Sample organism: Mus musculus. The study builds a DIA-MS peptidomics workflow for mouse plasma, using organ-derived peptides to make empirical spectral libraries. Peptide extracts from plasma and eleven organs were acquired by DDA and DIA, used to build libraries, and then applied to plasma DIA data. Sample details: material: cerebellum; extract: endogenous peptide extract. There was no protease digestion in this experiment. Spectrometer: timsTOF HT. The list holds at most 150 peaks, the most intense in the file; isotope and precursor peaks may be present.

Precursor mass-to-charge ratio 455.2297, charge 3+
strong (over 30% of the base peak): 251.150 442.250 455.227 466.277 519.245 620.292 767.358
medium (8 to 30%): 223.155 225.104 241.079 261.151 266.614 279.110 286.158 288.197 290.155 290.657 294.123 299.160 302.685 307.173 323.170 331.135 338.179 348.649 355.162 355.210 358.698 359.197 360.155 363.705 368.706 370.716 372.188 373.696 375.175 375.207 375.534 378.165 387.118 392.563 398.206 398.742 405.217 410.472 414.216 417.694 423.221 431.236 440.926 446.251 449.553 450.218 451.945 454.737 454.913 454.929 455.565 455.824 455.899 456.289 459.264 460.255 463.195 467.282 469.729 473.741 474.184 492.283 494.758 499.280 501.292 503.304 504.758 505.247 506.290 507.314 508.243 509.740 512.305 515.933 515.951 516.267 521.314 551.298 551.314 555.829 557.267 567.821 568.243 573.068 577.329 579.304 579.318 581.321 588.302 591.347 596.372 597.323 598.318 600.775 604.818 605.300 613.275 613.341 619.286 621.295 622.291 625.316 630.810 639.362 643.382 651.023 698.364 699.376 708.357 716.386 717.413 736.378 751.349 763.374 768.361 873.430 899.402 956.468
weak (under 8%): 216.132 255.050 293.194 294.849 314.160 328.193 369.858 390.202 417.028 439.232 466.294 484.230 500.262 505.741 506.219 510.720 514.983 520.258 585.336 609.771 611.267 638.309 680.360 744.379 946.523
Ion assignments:
y2 +NK: 261.151
y3 +E: 390.202
y4 +E: 519.245
y5 +T: 620.292
y6 +F: 767.358
y9^2+ +SKM: 557.267
b2 +HL: 251.150
b3 +S: 338.179
b4 +K: 466.277
b5 +M: 597.323
b5^2+: 299.160
b6 +F: 744.379
b7^2+ +T: 423.221
y3-H2O: 372.188
y6-H2O^2+: 375.175
y8-NH3^2+: 505.247
y10-NH3^2+: 605.300
b5-H2O: 579.304
b5-H2O^2+: 290.155
b7-H2O^2+: 414.216
b8-H2O: 956.468
b10-NH3^2+: 600.775
a2: 223.155
precursor-NH3^3+: 449.553
precursor^3+: 455.227
int. FTE-H2O: 360.155
int. FTE: 378.165
int. TEEN: 474.184
precursor^3+ M+1: 455.565
precursor^3+ M+2: 455.899
b4 M+1: 467.282
y5 M+1: 621.295
y6 M+1: 768.361
Top hit: HLSKMFTEENK
Estimated confidence: confident
Modifications: none
Elemental formula: C59H94N16O19S
Calculated mass: 1362.6602 Da
Error: +5.2 ppm
Cleavages seen: 8 of 10
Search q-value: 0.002
Protein: Geranylgeranyl pyrophosphate synthase (Ggps1, Q9WTN0)
Protein positions: 290-300
Precursor neutral mass: 1362.667 Da